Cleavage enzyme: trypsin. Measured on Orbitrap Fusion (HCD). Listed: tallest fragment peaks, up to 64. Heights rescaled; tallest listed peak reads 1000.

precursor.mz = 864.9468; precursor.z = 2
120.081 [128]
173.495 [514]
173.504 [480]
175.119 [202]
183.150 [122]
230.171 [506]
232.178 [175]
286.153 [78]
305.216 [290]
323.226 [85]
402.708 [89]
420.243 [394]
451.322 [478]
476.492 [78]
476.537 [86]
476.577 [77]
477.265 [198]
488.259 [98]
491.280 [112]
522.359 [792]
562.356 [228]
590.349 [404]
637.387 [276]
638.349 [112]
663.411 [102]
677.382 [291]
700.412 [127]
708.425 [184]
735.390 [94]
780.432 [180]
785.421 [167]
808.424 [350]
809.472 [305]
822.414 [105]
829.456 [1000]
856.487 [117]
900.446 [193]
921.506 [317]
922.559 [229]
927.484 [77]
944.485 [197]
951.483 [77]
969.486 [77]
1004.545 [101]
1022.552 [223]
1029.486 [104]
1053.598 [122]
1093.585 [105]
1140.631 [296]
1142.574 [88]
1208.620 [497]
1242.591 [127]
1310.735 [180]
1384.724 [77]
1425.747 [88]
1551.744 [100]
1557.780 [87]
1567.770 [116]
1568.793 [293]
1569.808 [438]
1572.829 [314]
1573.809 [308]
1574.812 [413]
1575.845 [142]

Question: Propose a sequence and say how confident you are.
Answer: (+304.21)-GEFFN(+0.98)ELVGQQR
Assignment confidence: secure, 99%

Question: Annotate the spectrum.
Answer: 175.119 y_1, 488.259 y_4, 700.412 y_6, 829.456 y_7, 944.485 y_8, 491.280 b_2, 638.349 b_3, 785.421 b_4, 900.446 b_5, 1029.486 b_6, 1142.574 b_7, 286.153 y_2-NH3, 120.081 F immonium, 305.216 cleaved tag

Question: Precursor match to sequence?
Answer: Against the calculated m/z of 864.9474, the error is -0.7 ppm.